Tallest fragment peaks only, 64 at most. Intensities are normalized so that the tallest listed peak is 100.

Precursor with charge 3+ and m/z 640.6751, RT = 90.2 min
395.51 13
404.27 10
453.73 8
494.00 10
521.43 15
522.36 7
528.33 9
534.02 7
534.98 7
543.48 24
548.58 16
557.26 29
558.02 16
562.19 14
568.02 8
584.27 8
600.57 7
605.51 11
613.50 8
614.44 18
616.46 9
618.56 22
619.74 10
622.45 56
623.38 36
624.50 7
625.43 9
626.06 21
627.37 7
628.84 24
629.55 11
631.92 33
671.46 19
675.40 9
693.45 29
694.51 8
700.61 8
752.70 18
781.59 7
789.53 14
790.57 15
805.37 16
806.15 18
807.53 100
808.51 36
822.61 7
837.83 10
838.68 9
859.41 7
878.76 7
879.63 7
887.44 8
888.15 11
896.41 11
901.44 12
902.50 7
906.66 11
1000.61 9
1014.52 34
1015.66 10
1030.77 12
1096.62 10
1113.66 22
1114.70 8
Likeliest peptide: SKINDIN(deam)DLVNATFQVK
Estimated confidence: probable, 95%
Next best: nothing close
PTMs: deamidation on N7
Chemical formula: C84H138N22O29
Precursor error: +1.8 ppm
Cleavages seen: 9 of 16
Species: Staphylococcus aureus
Precursor neutral mass: 1919.003 Da
Stretches of unproven order: S1-I6, F14-V16
What each peak is: y7²⁺ at 404.27 | y8²⁺ at 453.73 | y4 at 521.43 | y4 M+1 at 522.36 | y10²⁺ at 568.02 | b11-H2O²⁺ or y5-NH3 at 605.51 | b11²⁺ at 614.44 | y5 at 622.45 | y11²⁺ at 625.43 | b6 at 671.46 | y6 at 693.45 | y6 M+1 at 694.51 | b13²⁺ at 700.61 | y7-H2O at 789.53 | y7 at 807.53 | y7 M+1 at 808.51 | b16²⁺ at 887.44 | b8 at 901.44 | b8 M+1 at 902.50 | y8 at 906.66 | b9 at 1014.52 | b9 M+1 at 1015.66 | b10 at 1113.66 | b10 M+1 at 1114.70

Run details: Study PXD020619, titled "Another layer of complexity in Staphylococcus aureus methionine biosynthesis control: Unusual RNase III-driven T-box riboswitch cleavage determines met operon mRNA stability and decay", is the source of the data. The sample originates from Staphylococcus aureus subsp. aureus str. Newman. The sample: strain: Newman; material: cells; medium: chemically defined medium without methionine; treatment: methionine addition after methionine deprivation; dose: 10 mM methionine; time: 240 min after methionine addition; method: Orbitrap Elite, label-free. For digestion, trypsin was used. Fragmentation = CID. Fragment tolerance: 0.5 m/z.